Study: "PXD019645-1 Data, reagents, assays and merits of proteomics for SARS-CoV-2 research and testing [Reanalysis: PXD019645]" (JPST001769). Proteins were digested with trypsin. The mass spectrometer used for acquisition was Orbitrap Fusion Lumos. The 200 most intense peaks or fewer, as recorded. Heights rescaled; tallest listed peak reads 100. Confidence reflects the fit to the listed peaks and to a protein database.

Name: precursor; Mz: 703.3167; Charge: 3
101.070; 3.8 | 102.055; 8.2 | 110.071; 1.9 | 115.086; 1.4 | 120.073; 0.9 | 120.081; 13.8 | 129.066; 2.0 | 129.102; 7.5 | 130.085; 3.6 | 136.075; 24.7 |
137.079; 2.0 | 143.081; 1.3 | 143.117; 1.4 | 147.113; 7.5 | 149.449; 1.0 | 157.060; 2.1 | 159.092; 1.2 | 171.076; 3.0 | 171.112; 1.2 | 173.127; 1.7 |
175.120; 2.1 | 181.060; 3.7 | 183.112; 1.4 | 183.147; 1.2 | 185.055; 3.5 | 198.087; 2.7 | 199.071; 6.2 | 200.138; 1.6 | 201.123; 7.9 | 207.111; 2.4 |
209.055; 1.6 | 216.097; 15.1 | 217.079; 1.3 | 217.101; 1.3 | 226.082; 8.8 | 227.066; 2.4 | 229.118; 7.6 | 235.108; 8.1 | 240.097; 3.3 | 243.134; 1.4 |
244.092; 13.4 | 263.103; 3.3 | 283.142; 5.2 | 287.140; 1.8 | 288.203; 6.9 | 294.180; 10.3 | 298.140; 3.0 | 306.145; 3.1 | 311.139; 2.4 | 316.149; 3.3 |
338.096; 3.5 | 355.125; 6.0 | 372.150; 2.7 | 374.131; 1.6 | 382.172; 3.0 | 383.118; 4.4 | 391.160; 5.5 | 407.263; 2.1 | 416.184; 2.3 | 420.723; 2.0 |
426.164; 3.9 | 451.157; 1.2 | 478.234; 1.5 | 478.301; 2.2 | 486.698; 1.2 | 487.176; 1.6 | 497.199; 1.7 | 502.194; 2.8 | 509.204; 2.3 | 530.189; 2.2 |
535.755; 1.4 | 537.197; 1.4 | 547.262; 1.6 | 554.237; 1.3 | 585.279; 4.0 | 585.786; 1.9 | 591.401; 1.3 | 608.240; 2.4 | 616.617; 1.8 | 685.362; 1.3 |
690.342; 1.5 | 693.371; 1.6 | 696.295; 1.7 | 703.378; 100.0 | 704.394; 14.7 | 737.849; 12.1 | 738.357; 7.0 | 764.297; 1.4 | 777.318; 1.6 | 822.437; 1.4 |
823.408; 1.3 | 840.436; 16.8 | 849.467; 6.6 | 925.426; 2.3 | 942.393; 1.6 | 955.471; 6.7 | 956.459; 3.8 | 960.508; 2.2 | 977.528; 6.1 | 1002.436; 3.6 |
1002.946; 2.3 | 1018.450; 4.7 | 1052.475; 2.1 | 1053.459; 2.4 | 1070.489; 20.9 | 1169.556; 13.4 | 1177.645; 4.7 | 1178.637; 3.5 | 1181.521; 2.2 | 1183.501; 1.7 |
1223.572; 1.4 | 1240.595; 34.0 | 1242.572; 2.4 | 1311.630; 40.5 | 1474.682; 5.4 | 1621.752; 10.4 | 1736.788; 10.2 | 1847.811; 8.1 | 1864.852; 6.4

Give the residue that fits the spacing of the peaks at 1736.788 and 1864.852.
The interval measures 128.064 and matches glutamine (Q), residue mass 128.059.

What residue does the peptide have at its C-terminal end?
That is lysine (K).

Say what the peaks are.
- 147.113: y1 +K
- 294.180: y2 +F
- 693.371: y5 +RNE
- 840.436: y6 +F
- 420.723: y6^2
- 955.471: y7 +D
- 478.234: y7^2
- 1070.489: y8 +D
- 535.755: y8^2
- 1169.556: y9 +V
- 585.279: y9^2
- 1240.595: y10 +A
- 1311.630: y11 +A
- 1474.682: y12 +Y
- 737.849: y12^2
- 1621.752: y13 +F
- 1736.788: y14 +D
- 1864.852: y15 +Q
- 244.092: b2 +NE
- 372.150: b3 +Q
- 487.176: b4 +D
- 129.102: y1-H2O
- 130.085: y1-NH3
- 823.408: y6-NH3
- 1052.475: y8-H2O
- 1053.459: y8-NH3
- 1223.572: y10-NH3
- 1847.811: y15-NH3
- 226.082: b2-H2O
- 227.066: b2-NH3
- 355.125: b3-NH3
- 216.097: a2
- 115.086: internal AA-CO
- 143.081: internal AA
- 143.117: internal AV-CO
- 171.112: internal AV
- 207.111: internal YA-CO
- 235.108: internal YA
- 263.103: internal DF
- 283.142: internal FY-CO
- 306.145: internal YAA
- 311.139: internal FY
- 391.160: internal QDF
- 426.164: internal DFY
- 497.199: internal DFYA
- 547.262: internal FRNE
- 101.070: Imm-Q
- 102.055: Imm-E
- 120.081: Imm-F
- 136.075: Imm-Y
- 137.079: Imm-Y+i
- 217.101: a2+i
- 585.786: y9^2+i
- 738.357: y12^2+i

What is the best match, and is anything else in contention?
NEQDFYAAVDDFRNEFK
Certainty: 99%

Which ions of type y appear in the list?
y1, y2, y5, y6, y7, y8, y9, y10, y11, y12, y13, y14 and y15.